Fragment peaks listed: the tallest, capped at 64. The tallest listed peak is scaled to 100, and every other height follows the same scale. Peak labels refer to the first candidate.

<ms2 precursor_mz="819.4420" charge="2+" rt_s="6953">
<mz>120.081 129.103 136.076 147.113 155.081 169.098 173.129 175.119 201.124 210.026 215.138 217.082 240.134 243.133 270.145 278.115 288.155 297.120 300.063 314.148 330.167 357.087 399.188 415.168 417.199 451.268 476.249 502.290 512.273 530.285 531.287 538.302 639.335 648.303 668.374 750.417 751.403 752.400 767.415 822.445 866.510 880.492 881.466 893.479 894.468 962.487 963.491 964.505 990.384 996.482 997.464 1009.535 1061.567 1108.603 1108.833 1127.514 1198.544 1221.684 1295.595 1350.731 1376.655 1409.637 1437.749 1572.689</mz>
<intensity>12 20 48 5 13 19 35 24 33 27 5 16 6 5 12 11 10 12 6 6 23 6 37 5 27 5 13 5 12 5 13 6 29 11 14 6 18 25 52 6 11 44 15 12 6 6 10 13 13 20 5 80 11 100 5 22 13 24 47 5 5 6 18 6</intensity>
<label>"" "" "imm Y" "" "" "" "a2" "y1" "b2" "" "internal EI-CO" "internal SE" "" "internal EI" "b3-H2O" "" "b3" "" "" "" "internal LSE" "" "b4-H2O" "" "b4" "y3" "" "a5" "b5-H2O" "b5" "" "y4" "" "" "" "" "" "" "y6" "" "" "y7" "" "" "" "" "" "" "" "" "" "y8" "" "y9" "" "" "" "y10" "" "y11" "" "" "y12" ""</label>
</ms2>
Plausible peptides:
#1 SLSEIVELQTSYLR: almost certain, 99%
Mods: none; Chemical formula: C72H120N18O25; Error: +1.4 ppm; Bonds covered: 10 of 13; Precursor neutral mass: 1636.869 Da

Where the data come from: enzyme=trypsin. Instrument: Q Exactive.